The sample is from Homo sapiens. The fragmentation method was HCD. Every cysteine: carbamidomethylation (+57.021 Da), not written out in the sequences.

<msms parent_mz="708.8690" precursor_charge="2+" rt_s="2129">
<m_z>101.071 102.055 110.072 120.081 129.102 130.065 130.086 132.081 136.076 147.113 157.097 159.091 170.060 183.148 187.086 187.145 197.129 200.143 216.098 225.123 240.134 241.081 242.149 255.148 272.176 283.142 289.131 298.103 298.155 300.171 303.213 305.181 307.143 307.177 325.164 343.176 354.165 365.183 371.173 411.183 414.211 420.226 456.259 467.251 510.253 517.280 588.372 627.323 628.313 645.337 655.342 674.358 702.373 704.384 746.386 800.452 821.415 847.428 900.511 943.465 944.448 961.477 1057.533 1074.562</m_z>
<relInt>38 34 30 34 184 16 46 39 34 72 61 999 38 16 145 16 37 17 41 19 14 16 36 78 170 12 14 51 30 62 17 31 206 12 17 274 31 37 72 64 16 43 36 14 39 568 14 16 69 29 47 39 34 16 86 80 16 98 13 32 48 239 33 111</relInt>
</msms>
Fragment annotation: 101.071 is imm. Q | 129.102 is a2 | 130.086 is y1-NH3 | 147.113 is y1 | 157.097 is b2 | 159.091 is imm. W | 216.098 is internal NT | 272.176 is internal WL-CO | 289.131 is y2-H2O | 300.171 is internal WL | 307.143 is y2 | 325.164 is b3-H2O | 343.176 is b3 | 365.183 is y6-NH3(2+) | 371.173 is internal PLC | 414.211 is internal WLN | 420.226 is y3 | 456.259 is b4 | 517.280 is y4 | 628.313 is y5-NH3 | 645.337 is y5 | 746.386 is y6 | 847.428 is y7 | 943.465 is y8-H2O | 944.448 is y8-NH3 | 961.477 is y8 | 1057.533 is y9-NH3 | 1074.562 is y9
Possible identities:
#1 GVWLNTTQPLCK | 99%
PTMs: only the fixed ones
Chemical formula: C63H101N17O18S
Theoretical neutral mass: 1415.7231 Da
Error: +0.2 ppm
Share of listed intensity explained: 76%
Cleavages seen: 10 of 11
Protein: Methyl-CpG-binding domain protein 3 (MBD3, O95983)
Protein positions: 205-216
Protein's organism: Homo sapiens
Order taken from the database: G1-V2